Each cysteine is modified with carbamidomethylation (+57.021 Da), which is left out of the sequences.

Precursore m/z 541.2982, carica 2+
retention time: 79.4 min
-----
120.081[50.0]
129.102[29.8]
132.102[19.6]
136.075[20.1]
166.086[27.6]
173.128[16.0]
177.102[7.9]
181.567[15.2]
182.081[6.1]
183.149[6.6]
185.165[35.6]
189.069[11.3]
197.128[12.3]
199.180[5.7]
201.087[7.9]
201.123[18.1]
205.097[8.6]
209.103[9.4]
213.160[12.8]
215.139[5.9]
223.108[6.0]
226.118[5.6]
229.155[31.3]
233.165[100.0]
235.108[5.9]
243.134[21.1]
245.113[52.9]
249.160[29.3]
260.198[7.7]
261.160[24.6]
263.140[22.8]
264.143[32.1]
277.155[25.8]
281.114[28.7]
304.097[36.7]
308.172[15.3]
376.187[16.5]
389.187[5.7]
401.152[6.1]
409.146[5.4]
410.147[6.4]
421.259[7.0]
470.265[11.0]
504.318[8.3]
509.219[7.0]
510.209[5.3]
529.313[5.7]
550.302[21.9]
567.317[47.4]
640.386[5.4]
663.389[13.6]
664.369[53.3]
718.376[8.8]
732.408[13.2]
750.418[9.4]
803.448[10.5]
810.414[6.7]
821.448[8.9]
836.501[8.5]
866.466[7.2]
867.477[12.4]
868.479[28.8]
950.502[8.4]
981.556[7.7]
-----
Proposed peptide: AHVLELSAEL (fairly confident)
Molecular formula: C48H80N12O16
Matched intensity: 14%
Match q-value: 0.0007
Taxon: Homo sapiens
Neutral mass: 1080.582 Da
What each peak is: 132.10 is y1 | 209.10 is b2 | 308.17 is b3 | 421.26 is b4 | 550.30 is b5 | 663.39 is b6 | 750.42 is b7 | 821.45 is b8 | 950.50 is b9 | 243.13 is y2-H2O | 732.41 is b7-H2O | 803.45 is b8-H2O

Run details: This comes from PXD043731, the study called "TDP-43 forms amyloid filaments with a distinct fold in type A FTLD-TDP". The sample was sourced from Homo sapiens. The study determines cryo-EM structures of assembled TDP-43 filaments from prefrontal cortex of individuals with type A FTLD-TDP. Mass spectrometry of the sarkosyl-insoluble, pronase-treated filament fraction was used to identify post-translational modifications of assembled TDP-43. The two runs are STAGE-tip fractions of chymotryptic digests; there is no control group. Protein cleavage by chymotrypsin. Fragment spectra were generated by HCD and measured on Orbitrap Eclipse.